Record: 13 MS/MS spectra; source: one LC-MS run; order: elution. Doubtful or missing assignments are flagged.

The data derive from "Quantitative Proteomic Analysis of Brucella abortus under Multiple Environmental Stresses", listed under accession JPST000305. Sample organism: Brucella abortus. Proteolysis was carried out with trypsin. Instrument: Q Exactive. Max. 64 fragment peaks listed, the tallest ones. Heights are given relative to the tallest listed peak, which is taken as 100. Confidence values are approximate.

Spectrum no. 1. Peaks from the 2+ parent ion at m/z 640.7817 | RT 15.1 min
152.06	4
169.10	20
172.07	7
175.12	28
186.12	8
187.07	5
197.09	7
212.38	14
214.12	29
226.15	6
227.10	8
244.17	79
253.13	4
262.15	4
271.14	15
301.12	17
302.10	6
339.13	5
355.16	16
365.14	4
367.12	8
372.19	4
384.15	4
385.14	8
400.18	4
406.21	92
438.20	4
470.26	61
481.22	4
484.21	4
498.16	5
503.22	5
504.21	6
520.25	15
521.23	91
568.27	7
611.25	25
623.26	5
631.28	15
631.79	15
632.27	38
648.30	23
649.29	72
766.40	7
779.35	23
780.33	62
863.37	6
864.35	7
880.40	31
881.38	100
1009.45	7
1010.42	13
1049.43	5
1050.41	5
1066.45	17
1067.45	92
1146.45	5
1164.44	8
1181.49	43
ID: VNGETMQN[+0.9840]GSSR (confidence 0.95)
Peak labels:
ion	m/z
internal NG	172.07
y1	175.12
a2	186.12
internal GE	187.07
b2-NH3	197.09
b2	214.12
b3-H2O	253.13
y2	262.15
b3	271.14
internal NGE	301.12
a4	372.19
b4	400.18
y4	406.21
b5-NH3	484.21
y5-H2O	503.22
y5-NH3	504.21
y5	521.23
y6-H2O	631.28
b6	632.27
y6	649.29
y7	780.33
y8-H2O	863.37
y8-NH3	864.35
y8	881.38
y9	1010.42
y10-H2O	1049.43
y10-NH3	1050.41
y10	1067.45
y11	1181.49

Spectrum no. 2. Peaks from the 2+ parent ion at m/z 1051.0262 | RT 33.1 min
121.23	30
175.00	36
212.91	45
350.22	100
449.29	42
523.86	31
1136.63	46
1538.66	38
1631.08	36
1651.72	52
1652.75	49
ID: IVHVIGTTGC[+57.0215]SAEDDEKIR with an M+1 precursor (confidence 0.60) or none of these (confidence 0.40)
Peak labels:
ion	m/z
b3	350.22
b4	449.29
y14	1538.66

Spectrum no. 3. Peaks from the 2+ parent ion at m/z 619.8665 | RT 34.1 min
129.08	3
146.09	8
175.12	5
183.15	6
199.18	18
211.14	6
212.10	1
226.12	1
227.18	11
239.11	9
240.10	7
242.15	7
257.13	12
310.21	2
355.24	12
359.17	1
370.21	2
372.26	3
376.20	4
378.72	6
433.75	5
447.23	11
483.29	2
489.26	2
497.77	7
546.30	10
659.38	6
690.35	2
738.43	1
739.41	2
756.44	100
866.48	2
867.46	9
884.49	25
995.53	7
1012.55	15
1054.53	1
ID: ILQQPIVASNR (confidence 0.99)
Peak labels:
ion	m/z
y1	175.12
a2	199.18
internal QP	226.12
b2	227.18
internal LQ	242.15
internal QQ	257.13
internal PIV	310.21
b3	355.24
y3-NH3	359.17
y7-NH3 2+	370.21
y3	376.20
y7 2+	378.72
y8-H2O 2+	433.75
y4	447.23
b4	483.29
y9-H2O 2+	497.77
y5	546.30
y6	659.38
y7-H2O	738.43
y7-NH3	739.41
y7	756.44
y8-H2O	866.48
y8-NH3	867.46
y8	884.49
y9-NH3	995.53
y9	1012.55

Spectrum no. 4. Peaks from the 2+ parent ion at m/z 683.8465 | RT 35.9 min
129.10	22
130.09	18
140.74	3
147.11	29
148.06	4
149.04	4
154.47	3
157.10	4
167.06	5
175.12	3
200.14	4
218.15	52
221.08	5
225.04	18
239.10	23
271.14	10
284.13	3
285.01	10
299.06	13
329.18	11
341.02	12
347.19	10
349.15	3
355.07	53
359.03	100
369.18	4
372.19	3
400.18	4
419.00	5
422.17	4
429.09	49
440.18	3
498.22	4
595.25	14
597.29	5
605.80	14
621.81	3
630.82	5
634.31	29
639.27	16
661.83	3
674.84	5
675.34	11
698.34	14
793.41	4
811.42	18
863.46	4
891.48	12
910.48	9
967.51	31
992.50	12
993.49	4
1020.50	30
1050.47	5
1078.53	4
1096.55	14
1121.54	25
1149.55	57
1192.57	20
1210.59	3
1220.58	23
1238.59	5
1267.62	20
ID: VGNEGVITVEEAK, carrying a sodium ion in place of a proton (+21.982 Da) at an undetermined site (confidence 0.90)
Peak labels:
ion	m/z
a2	129.10
y1-NH3	130.09
y1	147.11
b2	157.10
y2-H2O	200.14
y2	218.15
b3	271.14
y3-H2O	329.18
y3	347.19
a4	372.19
b4	400.18
b5-NH3	440.18
y4	498.22
y5	597.29
y11 2+	605.80
y12 2+	634.31
precursor-H2O 2+	674.84
precursor-NH3 2+	675.34
y6	698.34
y7-H2O	793.41
y7	811.42
y8	910.48
y9	967.51
a10	992.50
b10	1020.50
y10-H2O	1078.53
y10	1096.55
b11	1149.55
y11-H2O	1192.57
y11	1210.59
b12	1220.58
y12	1267.62

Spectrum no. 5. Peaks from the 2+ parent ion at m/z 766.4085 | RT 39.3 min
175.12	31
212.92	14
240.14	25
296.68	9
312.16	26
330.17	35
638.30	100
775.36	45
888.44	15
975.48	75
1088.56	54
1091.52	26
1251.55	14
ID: ESLIISLHPHNDR with an M+1 precursor (confidence 0.99)
Peak labels:
ion	m/z
y1	175.12
b3-H2O	312.16
b3	330.17
y5	638.30
y6	775.36
y7	888.44
y8	975.48
y9	1088.56

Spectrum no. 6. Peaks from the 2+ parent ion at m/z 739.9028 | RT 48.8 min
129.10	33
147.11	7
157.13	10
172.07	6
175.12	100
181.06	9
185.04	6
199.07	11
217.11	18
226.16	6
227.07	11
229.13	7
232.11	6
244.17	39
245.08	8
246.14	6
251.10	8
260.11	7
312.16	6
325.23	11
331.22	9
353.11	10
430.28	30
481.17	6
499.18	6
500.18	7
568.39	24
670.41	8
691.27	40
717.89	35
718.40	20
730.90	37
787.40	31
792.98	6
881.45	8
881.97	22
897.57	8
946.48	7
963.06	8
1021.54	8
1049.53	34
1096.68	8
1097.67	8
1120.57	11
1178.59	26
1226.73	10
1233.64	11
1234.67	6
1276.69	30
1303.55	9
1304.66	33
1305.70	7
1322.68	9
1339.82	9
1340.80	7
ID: unknown

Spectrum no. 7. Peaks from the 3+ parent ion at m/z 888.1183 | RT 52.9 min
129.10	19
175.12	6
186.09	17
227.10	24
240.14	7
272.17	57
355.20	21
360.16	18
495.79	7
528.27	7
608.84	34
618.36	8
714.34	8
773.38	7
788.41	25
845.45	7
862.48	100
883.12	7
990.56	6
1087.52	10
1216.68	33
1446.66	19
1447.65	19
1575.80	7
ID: ANITC[+57.0215]NKN[+0.9840]GIPFDPEKPFVTSGVR (confidence 0.75) or ANITC[+57.0215]N[+0.9840]KNGIPFDPEKPFVTSGVR (confidence 0.15)
Peak labels, taking the likeliest candidate:
ion	m/z
y1	175.12
b2	186.09
internal PE	227.10
internal PEK	355.20
internal PFD	360.16
y9 2+	495.79
y11 2+	608.84
y6	618.36
y14 2+	788.41
y8-NH3	845.45
y8	862.48
b10	1087.52
y11	1216.68
b13	1446.66

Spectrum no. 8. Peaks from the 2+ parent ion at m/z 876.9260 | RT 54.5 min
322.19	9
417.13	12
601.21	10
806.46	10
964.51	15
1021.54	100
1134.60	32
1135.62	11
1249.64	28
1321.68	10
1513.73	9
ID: TTN[+0.9840]DADIGSAATAQIFR (confidence 0.90)
Peak labels:
ion	m/z
y2	322.19
internal N[+0.9840]DAD	417.13
b6-H2O	601.21
y7	806.46
y9	964.51
y10	1021.54
y12	1249.64

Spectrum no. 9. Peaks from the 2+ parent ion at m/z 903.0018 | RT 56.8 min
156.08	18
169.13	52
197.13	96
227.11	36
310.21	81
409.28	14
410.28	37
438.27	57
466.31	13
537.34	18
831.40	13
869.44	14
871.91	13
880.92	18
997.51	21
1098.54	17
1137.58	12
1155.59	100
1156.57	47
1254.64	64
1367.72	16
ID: AGIPVIVGTGAVNTASAVAH (confidence 0.90)
Peak labels:
ion	m/z
y1	156.08
internal PV-CO	169.13
internal PV	197.13
y2	227.11
internal IPV	310.21
internal PVIV	409.28
a5	410.28
b5	438.27
internal PVIVG	466.31
y9	869.44
y11	997.51
y12	1098.54
y13-H2O	1137.58
y13	1155.59
y14	1254.64
y15	1367.72

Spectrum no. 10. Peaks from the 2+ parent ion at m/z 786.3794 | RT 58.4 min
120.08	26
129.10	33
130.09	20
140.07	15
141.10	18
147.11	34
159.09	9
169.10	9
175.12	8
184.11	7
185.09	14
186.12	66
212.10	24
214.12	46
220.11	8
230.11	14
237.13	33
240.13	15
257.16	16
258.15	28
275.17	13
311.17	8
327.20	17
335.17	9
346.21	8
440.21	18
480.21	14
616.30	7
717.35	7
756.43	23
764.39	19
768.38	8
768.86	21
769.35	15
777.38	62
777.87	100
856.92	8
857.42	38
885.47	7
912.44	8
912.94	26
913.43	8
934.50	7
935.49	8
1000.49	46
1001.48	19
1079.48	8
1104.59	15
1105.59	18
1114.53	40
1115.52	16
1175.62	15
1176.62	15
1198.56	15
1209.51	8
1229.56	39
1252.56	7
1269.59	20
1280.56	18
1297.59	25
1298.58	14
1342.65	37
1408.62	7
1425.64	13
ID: unassigned

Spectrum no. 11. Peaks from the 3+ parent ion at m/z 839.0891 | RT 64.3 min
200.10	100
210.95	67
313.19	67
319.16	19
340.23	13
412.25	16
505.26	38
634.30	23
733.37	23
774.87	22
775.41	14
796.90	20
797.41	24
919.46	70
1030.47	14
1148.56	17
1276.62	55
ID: AQLVSNN[+0.9840]AQGAALGATQWVESVGDK (confidence 0.40) or AQLVSN[+0.9840]NAQGAALGATQWVESVGDK (confidence 0.40) or AQLVSNNAQ[+0.9840]GAALGATQWVESVGDK (confidence 0.10)
Peak labels, taking the likeliest candidate:
ion	m/z
b2	200.10
b3	313.19
y3	319.16
b4	412.25
y5	505.26
y6	634.30
y7	733.37
y8	919.46
y9-NH3	1030.47
y10	1148.56
y12	1276.62

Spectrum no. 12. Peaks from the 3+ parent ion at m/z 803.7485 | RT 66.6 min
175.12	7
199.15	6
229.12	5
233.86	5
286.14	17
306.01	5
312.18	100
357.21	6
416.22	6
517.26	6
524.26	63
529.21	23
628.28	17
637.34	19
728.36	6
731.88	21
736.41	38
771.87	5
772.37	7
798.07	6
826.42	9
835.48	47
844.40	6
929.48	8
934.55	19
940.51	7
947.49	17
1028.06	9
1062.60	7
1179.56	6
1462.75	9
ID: LDGVSNFTLPN[+0.9840]GMQVVVIPDHR (confidence 0.90)
Peak labels:
ion	m/z
y1	175.12
internal VV	199.15
b2	229.12
b3	286.14
y2	312.18
y4	524.26
internal PN[+0.9840]GMQ	529.21
internal PN[+0.9840]GMQV	628.28
y5	637.34
y13 2+	731.88
y6	736.41
precursor-NH3 3+	798.07
y7	835.48
b9-H2O	929.48
y8	934.55
b9	947.49
y9	1062.60
y13	1462.75

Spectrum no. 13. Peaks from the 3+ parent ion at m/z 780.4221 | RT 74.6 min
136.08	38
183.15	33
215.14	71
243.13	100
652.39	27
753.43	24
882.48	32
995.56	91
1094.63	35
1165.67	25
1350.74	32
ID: IEYGPLESVGQAVIETGHIIGR with an M+1 precursor (confidence 0.90)
Peak labels:
ion	m/z
imm(Y)	136.08
a2	215.14
b2	243.13
y6	652.39
y7	753.43
y8	882.48
y9	995.56
y10	1094.63
y11	1165.67
y13	1350.74